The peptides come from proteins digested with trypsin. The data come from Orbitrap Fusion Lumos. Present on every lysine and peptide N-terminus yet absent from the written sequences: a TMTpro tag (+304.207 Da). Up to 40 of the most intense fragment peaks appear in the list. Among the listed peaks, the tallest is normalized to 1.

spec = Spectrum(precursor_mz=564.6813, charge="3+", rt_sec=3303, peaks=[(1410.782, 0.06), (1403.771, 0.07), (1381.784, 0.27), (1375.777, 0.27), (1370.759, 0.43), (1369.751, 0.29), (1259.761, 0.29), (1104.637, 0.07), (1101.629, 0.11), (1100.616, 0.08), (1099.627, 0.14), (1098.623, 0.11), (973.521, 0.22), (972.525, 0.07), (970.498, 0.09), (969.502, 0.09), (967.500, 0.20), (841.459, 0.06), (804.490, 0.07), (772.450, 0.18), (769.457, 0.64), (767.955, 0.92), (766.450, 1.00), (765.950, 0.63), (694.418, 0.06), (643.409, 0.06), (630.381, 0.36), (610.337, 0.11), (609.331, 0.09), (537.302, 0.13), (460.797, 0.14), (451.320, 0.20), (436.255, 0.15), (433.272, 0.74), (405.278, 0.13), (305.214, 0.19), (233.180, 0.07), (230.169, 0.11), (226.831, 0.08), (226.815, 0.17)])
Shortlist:
  QPLEVVRDK (confidence 0.99)
Mods: only the fixed ones; Backbone bonds with an ion: 4 of 8; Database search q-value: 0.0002; Precursor neutral mass: 1691.022 Da; Residues whose order the peaks leave open: P2-L3, V5-D8
Explained peaks: 451.320 -> y1; 460.797 -> y5^2+; 1259.761 -> y8; 630.381 -> y8^2+; 433.272 -> b1; 643.409 -> b3; 772.450 -> b4; 804.490 -> y4-NH3; 405.278 -> a1; 305.214 -> intact tag